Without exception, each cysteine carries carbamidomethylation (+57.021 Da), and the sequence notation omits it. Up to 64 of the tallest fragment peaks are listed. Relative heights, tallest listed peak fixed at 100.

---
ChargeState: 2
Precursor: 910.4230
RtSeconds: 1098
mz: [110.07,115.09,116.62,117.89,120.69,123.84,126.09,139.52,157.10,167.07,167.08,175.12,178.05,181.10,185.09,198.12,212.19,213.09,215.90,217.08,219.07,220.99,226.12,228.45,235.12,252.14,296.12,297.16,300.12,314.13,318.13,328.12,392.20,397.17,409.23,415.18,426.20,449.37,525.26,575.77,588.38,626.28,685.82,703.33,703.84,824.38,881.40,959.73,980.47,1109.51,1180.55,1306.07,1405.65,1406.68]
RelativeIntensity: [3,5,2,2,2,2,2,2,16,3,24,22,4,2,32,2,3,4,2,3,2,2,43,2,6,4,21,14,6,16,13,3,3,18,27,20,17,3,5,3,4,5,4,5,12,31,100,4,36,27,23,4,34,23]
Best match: PSETPQAEVGPTGCPHR
Chance of being right: 0.99
Explained intensity: 84%; Backbone bonds with an ion: 11 of 16; Protein: Cystathionine beta-synthase (CBS, P35520); Residues: 2-18; Neutral mass: 1818.831 Da
Annotated peaks: y1 (175.12), y3 (409.23), y5 (626.28), y7 (824.38), y8 (881.40), y9 (980.47), y10 (1109.51), y11 (1180.55), y13 (1405.65), y13^2 (703.33), b2 (185.09), b3 (314.13), b4 (415.18), y3-NH3 (392.20), b2-H2O (167.08), b3-H2O (296.12), b4-H2O (397.17), a2 (157.10), PQ-CO internal (198.12), SE internal (217.08), PQ internal (226.12), PH internal (235.12), PQA internal (297.16), SET-H2O internal (300.12), SET internal (318.13), PQAE internal (426.20), immonium H (110.07)

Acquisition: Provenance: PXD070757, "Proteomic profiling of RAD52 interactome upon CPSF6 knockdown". Biological source: Homo sapiens. Sample details: strain: HEK293T; material: cells; genotype: control shRNA; extract: anti-FLAG immunoprecipitation. Enzyme used for proteolysis: trypsin. Spectra were recorded on Q Exactive using HCD fragmentation.